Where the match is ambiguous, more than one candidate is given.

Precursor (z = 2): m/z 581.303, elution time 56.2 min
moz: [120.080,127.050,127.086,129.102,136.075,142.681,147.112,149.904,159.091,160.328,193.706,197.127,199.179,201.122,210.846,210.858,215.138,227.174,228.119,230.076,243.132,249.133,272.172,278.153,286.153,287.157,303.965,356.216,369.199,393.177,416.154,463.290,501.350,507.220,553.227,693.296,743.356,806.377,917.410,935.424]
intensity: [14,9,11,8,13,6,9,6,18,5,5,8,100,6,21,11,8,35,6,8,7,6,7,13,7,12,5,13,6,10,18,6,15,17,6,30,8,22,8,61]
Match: LIEIWNDMK (confidence 0.99)
Molecular formula: C53H84N12O15S | Share of listed intensity explained: 66% | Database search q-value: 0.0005 | Protein: Uncharacterized protein LOC116302789 (LOC116302789, A0A6P8INS1) | Location: 161-169
Peak annotations:
199.179 a2
935.424 y7
227.174 b2
693.296 y5
806.377 y6
159.091 immonium W
416.154 int. WND
507.220 y4
278.153 y2
356.216 b3
393.177 y3
147.112 y1
230.076 int. ND
917.410 y7-18
129.102 y1-18
215.138 int. IE-28
243.132 int. IE

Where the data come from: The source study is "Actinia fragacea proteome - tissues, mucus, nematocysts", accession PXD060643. Species: Actinia fragacea. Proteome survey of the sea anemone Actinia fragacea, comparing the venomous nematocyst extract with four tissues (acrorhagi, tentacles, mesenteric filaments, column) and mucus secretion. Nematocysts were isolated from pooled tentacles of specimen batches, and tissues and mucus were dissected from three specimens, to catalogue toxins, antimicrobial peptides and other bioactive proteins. The proteins had been digested by trypsin. Data acquired on Q Exactive HF.